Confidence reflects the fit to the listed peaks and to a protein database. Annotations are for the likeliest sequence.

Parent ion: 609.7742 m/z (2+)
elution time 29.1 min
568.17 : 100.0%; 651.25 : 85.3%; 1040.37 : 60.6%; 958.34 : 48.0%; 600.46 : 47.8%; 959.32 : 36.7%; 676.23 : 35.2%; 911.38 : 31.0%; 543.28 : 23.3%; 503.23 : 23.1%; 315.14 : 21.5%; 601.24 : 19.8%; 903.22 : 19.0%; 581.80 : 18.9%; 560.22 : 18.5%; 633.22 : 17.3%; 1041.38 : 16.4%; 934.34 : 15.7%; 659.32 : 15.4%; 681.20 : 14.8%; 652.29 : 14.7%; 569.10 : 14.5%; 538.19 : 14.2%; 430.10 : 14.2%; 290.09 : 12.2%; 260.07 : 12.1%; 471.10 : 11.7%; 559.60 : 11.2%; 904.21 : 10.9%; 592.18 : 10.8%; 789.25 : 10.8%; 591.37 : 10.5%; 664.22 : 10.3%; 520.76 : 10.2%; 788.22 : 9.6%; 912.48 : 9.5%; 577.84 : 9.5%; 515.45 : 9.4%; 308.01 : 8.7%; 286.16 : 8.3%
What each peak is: 308.01 y2 +EC(+57.02); 471.10 y3 +Y; 568.17 y4 +P; 681.20 y5 +L; 538.19 b5; 651.25 b6 +L; 911.38 b8 +PY; 1040.37 b9 +E; 520.76 b9++; 290.09 y2-H2O; 633.22 b6-H2O; 600.46 precursor-H2O++; 569.10 y4 isotope; 652.29 b6 isotope; 912.48 b8 isotope; 1041.38 b9 isotope
Peptide candidates:
* IHTGELPYEC(+57.02) [very strong]
Modified residues: carbamidomethylation on C10
Calculated mass: 1217.5387 Da
Bond coverage: 5 of 9
Observed mass: 1217.534 Da
Specificity: one end was not made by the enzyme
Stretches of unproven order: I1-E5

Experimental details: Experimental condition: run type: standard; material: synthetic tryptic peptide pool. Acquisition: CID on Orbitrap Fusion ETD. Expect fragment mass errors of up to 0.5 m/z. Material: synthetic peptides.